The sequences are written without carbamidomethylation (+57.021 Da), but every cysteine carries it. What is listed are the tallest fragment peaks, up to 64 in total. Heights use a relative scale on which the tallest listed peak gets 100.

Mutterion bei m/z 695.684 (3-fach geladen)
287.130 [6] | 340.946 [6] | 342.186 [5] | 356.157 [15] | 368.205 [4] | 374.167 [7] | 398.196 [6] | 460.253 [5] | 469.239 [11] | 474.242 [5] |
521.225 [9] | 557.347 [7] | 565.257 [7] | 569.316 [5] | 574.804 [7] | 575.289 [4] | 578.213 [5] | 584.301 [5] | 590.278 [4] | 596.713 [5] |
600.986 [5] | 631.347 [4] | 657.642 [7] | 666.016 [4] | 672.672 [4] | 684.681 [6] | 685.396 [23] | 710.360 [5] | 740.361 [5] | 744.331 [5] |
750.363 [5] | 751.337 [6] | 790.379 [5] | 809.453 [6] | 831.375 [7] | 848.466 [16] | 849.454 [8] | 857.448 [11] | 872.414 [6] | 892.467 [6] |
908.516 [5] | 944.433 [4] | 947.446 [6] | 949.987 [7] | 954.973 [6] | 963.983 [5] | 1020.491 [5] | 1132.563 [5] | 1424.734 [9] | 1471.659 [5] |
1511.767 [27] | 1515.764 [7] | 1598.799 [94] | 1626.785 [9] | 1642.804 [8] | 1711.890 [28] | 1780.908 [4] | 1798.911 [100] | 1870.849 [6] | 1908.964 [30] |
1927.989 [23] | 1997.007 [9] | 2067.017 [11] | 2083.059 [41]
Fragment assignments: y5 = 557.35, y6 +Q = 685.40, y7 +Y = 848.47, y9++ +NW = 574.80, y10++ +L = 631.35, y11 +Y = 1424.73, y12 +S = 1511.77, y13 +S = 1598.80, y14 +I = 1711.89, y15 +S = 1798.91, y16++ +Q = 963.98, b3 +ASQ = 287.13, b4 +S = 374.17, y15-H2O = 1780.91, y16-H2O = 1908.96, y16-H2O++ = 954.97, y17-NH3 = 1997.01, b4-H2O = 356.16, b5-H2O = 469.24
Best candidate: ASQSISSYLNWYQQKPGK (0.99)
Formula: C94H141N25O29 | Calculated monoisotopic mass: 2084.0327 Da | Backbone bonds with an ion: 11 of 17 | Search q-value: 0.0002 | Protein match: Immunoglobulin kappa variable 1-39 (IGKV1-39, P01597) | Location: 47-64 | Species: Homo sapiens | Precursor neutral mass: 2084.030 Da

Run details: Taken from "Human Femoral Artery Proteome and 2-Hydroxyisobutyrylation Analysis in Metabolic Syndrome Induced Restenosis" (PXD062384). The biological source of the sample is Homo sapiens. For digestion, trypsin was used. Instrument for these spectra: timsTOF Pro. Where isotope peaks gave a fragment's charge, it was converted to its singly charged m/z.